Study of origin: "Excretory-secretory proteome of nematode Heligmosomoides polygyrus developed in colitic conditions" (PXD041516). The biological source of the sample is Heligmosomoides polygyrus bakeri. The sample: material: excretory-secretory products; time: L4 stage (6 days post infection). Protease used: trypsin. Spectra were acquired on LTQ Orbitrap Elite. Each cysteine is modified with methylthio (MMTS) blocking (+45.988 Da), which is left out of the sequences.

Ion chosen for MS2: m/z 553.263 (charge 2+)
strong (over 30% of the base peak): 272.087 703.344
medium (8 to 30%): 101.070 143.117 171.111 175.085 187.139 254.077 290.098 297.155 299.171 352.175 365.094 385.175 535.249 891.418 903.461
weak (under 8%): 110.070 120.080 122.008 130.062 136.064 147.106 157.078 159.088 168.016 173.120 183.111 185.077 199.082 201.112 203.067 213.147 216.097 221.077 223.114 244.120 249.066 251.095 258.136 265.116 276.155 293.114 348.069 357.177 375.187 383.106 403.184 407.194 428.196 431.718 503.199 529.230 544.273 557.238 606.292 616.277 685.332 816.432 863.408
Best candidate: DSSLPAQMEK
Confidence in the match: almost certain
Modifications: none
Chemical formula: C45H76N12O18S
Calculated mass: 1104.5121 Da
Share of listed intensity explained: 55%
Bond coverage: 7 of 9
Measured neutral mass: 1104.511 Da
Residues whose order the peaks leave open: D1-S2, E9-K10
Matched peaks: {"101.070": "imm(Q)", "203.067": "b2", "272.087": "b3-H2O", "276.155": "y2", "290.098": "b3", "297.155": "int. PAQ", "352.175": "y6++", "375.187": "a4", "385.175": "b4-H2O", "403.184": "b4", "407.194": "y3", "428.196": "int. PAQM", "535.249": "y4", "557.238": "int. PAQME", "606.292": "y5", "685.332": "y6-H2O", "703.344": "y6", "816.432": "y7", "903.461": "y8"}